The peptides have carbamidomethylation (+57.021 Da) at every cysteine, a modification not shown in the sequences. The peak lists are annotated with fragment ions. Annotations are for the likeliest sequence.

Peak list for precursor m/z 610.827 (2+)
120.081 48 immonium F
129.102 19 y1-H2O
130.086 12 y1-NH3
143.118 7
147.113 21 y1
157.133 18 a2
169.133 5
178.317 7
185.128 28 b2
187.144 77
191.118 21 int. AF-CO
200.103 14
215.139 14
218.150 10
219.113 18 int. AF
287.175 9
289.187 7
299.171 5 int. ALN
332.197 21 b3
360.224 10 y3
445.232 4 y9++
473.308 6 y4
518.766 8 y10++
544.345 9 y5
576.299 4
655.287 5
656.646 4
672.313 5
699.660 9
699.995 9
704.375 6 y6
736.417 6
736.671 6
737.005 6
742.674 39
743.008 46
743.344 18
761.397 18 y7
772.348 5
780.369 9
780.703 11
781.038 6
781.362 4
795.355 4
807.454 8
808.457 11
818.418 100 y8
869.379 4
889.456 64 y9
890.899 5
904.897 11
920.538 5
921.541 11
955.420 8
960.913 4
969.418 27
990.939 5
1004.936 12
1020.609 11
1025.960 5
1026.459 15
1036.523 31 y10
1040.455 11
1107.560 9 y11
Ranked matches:
1. LAFAGGCALNVK (prob. 0.50)
2. IAFAGGCALNVK (prob. 0.50)

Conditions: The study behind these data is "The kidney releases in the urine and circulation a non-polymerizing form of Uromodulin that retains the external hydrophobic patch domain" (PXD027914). Digested with trypsin. Fragmentation: HCD.